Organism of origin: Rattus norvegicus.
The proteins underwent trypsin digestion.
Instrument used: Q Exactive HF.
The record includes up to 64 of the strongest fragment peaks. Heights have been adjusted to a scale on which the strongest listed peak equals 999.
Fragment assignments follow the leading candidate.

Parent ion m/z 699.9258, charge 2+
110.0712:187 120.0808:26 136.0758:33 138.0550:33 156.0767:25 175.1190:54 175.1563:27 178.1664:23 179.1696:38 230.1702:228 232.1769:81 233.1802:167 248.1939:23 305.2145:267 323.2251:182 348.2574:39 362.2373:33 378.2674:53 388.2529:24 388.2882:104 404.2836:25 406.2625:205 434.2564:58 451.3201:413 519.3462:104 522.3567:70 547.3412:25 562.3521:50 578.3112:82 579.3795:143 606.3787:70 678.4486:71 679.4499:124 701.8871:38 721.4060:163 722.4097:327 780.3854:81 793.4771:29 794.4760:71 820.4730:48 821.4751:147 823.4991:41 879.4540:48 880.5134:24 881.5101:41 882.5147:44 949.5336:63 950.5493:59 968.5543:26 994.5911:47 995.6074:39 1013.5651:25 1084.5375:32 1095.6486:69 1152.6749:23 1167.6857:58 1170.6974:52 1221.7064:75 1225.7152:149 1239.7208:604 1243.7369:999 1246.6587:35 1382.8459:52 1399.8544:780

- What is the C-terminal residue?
  That is lysine (K).

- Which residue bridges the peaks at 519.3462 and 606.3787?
  The gap equals 87.0325 and corresponds to serine (S), which has a residue mass of 87.0320.

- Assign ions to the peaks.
  y1 +K[+304.2071]: 451.32
y2 +Q: 579.38
y3 +V: 678.45
y4 +D: 793.48
y5 +S: 880.51
b1 +[+304.2071]-T: 406.26
b2 +L: 519.35
b3 +S: 606.38
b4 +D: 721.41
b5 +V: 820.47
y2-NH3: 562.35
a1: 378.27
cleaved tag: 305.21

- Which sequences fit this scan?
  [+304.2071]-TLSDVQK[+304.2071]
Assignment confidence: 99%

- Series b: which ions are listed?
  b1, b2, b3, b4 and b5.

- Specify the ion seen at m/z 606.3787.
  At m/z 606.3787: b3, corresponding to the first 3 residues (TLS), charge 1+.

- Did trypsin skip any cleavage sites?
  There are none.

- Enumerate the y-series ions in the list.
  y1, y2, y3, y4 and y5.